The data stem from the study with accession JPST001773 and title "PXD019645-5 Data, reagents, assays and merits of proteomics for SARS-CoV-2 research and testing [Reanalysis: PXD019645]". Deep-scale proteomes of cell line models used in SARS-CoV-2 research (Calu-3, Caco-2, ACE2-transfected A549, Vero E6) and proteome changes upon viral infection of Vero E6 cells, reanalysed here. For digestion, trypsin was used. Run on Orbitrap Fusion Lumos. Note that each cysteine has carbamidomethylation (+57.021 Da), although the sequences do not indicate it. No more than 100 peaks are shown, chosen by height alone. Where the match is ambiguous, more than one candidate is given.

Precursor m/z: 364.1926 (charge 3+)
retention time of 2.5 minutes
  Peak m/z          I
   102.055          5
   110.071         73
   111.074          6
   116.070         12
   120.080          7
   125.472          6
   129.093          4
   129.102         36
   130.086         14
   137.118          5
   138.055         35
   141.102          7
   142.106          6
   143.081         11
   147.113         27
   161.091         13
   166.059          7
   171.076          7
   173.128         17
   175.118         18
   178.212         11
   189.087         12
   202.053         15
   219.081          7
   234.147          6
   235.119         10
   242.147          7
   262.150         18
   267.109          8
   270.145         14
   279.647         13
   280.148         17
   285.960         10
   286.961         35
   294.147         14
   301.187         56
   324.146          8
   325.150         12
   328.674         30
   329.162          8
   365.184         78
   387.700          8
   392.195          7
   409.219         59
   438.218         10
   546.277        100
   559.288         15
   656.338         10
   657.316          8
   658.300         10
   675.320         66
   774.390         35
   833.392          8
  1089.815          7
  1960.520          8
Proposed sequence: KSTVEHFSR
Probability correct: 99%
Modifications: none
Formula: C47H75N15O15
Calculated monoisotopic mass: 1089.5567 Da
Intensity explained: 44%
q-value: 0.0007
Measured neutral mass: 1089.556 Da
Marked peaks:
546.277: y(4)
110.071: imm(H)
675.320: y(5)
409.219: y(3)
774.390: y(6)
175.118: y(1)
262.150: y(2)
161.091: internal ST-CO
189.087: internal ST
438.218: y(7)++
329.162: y(5)-H2O++
267.109: internal EH
657.316: y(5)-H2O
387.700: y(6)++
171.076: internal ST-H2O
120.080: imm(F)
392.195: y(3)-NH3
111.074: imm(H) M+1
102.055: imm(E)